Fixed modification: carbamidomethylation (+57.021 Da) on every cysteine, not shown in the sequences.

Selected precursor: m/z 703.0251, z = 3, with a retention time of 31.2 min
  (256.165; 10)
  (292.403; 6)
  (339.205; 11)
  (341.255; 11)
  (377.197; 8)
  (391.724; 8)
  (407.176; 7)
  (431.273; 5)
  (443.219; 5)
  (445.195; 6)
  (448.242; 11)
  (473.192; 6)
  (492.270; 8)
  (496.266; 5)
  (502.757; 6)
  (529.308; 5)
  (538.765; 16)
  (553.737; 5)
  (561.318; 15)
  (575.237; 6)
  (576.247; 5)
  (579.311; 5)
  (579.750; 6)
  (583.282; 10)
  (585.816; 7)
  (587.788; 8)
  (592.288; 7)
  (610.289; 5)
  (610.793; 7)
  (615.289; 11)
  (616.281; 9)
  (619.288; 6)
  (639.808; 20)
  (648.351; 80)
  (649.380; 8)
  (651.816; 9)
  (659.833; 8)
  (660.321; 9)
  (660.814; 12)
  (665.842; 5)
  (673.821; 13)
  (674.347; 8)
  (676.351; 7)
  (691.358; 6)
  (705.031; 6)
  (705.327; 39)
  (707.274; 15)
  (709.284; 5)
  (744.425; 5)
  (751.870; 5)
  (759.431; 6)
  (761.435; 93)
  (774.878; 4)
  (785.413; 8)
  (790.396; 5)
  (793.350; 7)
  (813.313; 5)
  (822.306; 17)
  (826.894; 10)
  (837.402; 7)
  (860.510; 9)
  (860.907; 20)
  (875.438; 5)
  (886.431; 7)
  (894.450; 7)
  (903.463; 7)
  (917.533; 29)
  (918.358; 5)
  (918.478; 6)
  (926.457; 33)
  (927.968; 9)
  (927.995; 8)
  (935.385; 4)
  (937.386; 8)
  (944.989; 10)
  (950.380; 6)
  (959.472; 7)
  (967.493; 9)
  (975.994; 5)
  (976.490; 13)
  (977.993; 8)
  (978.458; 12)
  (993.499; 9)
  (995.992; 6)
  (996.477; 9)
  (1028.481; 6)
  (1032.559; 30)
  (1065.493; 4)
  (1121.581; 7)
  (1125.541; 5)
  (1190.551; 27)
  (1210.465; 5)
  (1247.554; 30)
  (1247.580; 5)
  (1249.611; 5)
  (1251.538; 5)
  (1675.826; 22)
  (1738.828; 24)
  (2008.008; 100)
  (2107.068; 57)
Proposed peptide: VGVISRDM(ox)NSDGVISLAETK (confidence 99%)
Modified residues: oxidation on M8 | Molecular formula: C87H151N25O33S | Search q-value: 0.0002 | Protein: TonB-dependent receptor (CCNA_03248, A0A0H3CB68) | Protein positions: 547-566 | Organism: Caulobacter vibrioides | Precursor neutral mass: 2106.053 Da | Order not shown by the fragments: S5-S10, E18-K20
Fragment ions: y3 +ETK 377.197 | y4 +A 448.242 | y5 +L 561.318 | y6 +S 648.351 | y7 +I 761.435 | y8 +V 860.510 | y9 +G 917.533 | y10 +D 1032.559 | y16 1738.828 | y17++ +I 926.457 | y18++ +V 975.994 | y19 +G 2008.008 | b3 +VGV 256.165 | b11 1190.551 | b12 +G 1247.580 | b13++ +V 673.821 | y7-NH3 744.425 | y16-H2O++ 860.907 | y18-NH3++ 967.493 | y19-NH3++ 995.992 | b12-H2O++ 615.289 | prec 2107.068

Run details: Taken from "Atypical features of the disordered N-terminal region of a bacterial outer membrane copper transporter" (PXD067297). organism=Caulobacter vibrioides NA1000. Sample details: strain: NA1000; medium: PYE. Enzyme: trypsin. Spectra were acquired on timsTOF Pro.